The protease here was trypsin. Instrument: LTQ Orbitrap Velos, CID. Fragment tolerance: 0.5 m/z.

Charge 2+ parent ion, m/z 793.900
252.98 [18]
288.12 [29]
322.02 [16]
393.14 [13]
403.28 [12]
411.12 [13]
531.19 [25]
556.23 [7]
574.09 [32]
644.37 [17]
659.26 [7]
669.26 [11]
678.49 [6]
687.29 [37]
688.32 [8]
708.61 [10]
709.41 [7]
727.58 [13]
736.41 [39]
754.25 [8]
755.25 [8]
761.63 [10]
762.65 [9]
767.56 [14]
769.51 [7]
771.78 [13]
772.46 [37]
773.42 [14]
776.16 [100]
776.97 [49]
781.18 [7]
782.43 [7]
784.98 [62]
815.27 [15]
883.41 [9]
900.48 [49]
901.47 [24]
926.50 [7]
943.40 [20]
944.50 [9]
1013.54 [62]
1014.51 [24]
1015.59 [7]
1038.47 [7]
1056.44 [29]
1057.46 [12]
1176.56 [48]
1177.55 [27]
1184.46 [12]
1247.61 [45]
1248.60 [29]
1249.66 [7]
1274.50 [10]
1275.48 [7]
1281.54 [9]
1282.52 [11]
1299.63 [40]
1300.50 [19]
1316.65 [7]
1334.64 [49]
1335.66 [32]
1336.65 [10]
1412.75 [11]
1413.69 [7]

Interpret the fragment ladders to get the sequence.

The uncharged mass of the precursor at m/z 793.900 (2+) is 1585.785 Da.

Series: y; read from: C-terminus; start: water plus a proton (19.018):
y2 288.12: +269.10 = a gap that fits L/I + R (order open)
y3 403.28: +115.16 = D
y4 531.19: +127.91 = K/Q
y5 644.37: +113.18 = L/I
y6 772.46: +128.09 = K/Q
y7 900.48: +128.02 = K/Q
y8 1013.54: +113.06 = L/I
y9 1176.56: +163.02 = Y
y10 1247.61: +71.05 = A
y11 1334.64: +87.03 = S
What remains between the final y ion and the whole peptide (MH+)? 252.15 = a gap that fits D + H (order open)

b series, N-terminal end first, starting from the mass of a proton (1.007):
b2 252.98: +251.97 = a gap that fits D + H (order open)
b4 411.12: +158.14 = a gap that fits A + S, or G + T (order open)
b5 574.09: +162.97 = Y
b6 687.29: +113.20 = L/I
b7 815.27: +127.98 = K/Q
b8 943.40: +128.13 = K/Q
b9 1056.44: +113.04 = L/I
b10 1184.46: +128.02 = K/Q
b11 1299.63: +115.17 = D
b12 1412.75: +113.12 = L/I
MH+ minus water minus the last b ion: 156.03 = R

These singly charged ions give only part of the sequence: [251.97 Da]SAYL(K/Q)(K/Q)L(K/Q)DLR. L is written for L/I.

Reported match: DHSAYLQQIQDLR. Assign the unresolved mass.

The gap of 251.97 is DH, calculated 252.086.
The whole peptide comes to 1585.785 Da, against 1585.785 measured.

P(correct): 0.99
Labelled peaks: 252.98 [b2]; 288.12 [y2]; 322.02 [b3-H2O]; 393.14 [b4-H2O]; 403.28 [y3]; 411.12 [b4]; 531.19 [y4]; 556.23 [b5-H2O]; 574.09 [b5]; 644.37 [y5]; 669.26 [b6-H2O]; 687.29 [b6]; 688.32 [b6 isotope]; 736.41 [y12++]; 754.25 [y6-H2O]; 755.25 [y6-NH3]; 772.46 [y6]; 773.42 [y6 isotope]; 784.98 [precursor-H2O++]; 815.27 [b7]; 883.41 [y7-NH3]; 900.48 [y7]; 901.47 [y7 isotope]; 926.50 [b8-NH3]; 943.40 [b8]; 944.50 [b8 isotope]; 1013.54 [y8]; 1014.51 [y8 isotope]; 1038.47 [b9-H2O]; 1056.44 [b9]; 1057.46 [b9 isotope]; 1176.56 [y9]; 1177.55 [y9 isotope]; 1184.46 [b10]; 1247.61 [y10]; 1248.60 [y10 isotope]; 1281.54 [b11-H2O]; 1282.52 [b11-NH3]; 1299.63 [b11]; 1300.50 [b11 isotope]; 1316.65 [y11-H2O]; 1334.64 [y11]; 1335.66 [y11 isotope]; 1412.75 [b12]; 1413.69 [b12 isotope]